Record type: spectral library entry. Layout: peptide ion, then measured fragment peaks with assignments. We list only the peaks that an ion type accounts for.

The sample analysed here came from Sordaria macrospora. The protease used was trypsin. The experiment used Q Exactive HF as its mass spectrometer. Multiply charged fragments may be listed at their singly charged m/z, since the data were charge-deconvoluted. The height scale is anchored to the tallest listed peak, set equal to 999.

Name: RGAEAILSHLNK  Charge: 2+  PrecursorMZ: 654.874
110.07	104	imm H
129.10	79	y1-H2O
147.11	27	y1
244.13	17	y2-NH3
261.16	109	y2
374.24	60	y3
511.30	16	y4
598.34	39	b6
683.42	15	a7
711.42	50	b7
780.44	28	b8-H2O
798.45	126	b8
907.51	75	a9
917.50	105	b9-H2O
935.51	259	b9
1020.59	42	a10
1048.59	163	b10
1162.63	162	b11
1308.74	999	prec
Confidence: high

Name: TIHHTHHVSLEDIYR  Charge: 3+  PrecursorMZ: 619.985
136.08	198	imm Y
175.12	191	y1
187.14	288	a2
197.13	85	b2-H2O
209.14	74	internal HV-CO
237.13	72	internal HV
239.11	87	internal HT
275.13	140	internal HH
352.20	148	b3
451.27	201	y3
513.23	65	internal HHTH
548.61	132	y13+++
634.82	62	y10++
685.34	69	y11++
695.34	141	y5
727.37	100	b6
744.87	60	y12-H2O++
753.88	137	y12++
808.42	152	y6
813.41	111	y13-H2O++
822.41	132	y13++
836.43	165	a7
864.42	155	b7
895.45	999	y7
994.52	482	y8
1131.58	405	y9
1268.63	86	y10
Confidence: high

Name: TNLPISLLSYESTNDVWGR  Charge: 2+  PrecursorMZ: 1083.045
175.12	43	y1
183.15	138	internal LP-CO
201.12	28	internal IS
211.14	80	internal LP
216.10	382	b2
232.14	75	y2
280.17	83	internal PIS-H2O
298.18	138	internal PIS
325.19	26	internal NLP
329.18	119	b3
409.21	31	b4-NH3
411.26	139	internal LPIS
418.22	150	y3
426.23	57	b4
517.29	144	y4
524.35	73	internal PISLL
539.32	35	b5
608.34	28	b6-H2O
626.35	55	b6
632.32	47	y5
721.42	88	b7-H2O
739.43	94	b7
847.41	80	y7
852.53	43	b8
934.44	274	y8
1045.48	35	y9-H2O
1063.48	269	y9
1226.54	383	y10
1313.57	999	y11
1426.66	678	y12
1539.75	235	y13
1626.78	506	y14
1739.86	109	y15
1818.90	46	y16-H2O
1836.92	392	y16
1949.98	27	y17
Confidence: high

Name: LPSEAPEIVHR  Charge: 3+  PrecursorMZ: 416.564
102.06	52	imm E
110.07	64	imm H
156.59	24	y2++
157.10	70	internal PS-CO
167.08	42	internal PS-H2O
175.12	287	y1
183.15	83	a2
185.09	106	internal PS
189.09	104	internal SE-CO
199.11	20	internal PE-CO
206.13	55	y3++
211.14	56	b2
217.08	230	internal SE
227.10	79	internal PE
262.67	33	y4++
288.12	88	internal SEA
296.12	67	internal PSE-H2O
312.18	355	y2
314.13	81	internal PSE
340.19	23	internal PEI
385.17	322	internal PSEA
411.25	566	y3
427.21	20	b4
470.26	40	a5
498.26	100	b5
524.33	268	y4
611.27	157	internal PSEAPE
653.37	120	y5
724.35	106	b7
750.43	999	y6
821.46	158	y7
950.50	61	y8
1037.54	115	y9
1134.59	272	y10
Confidence: high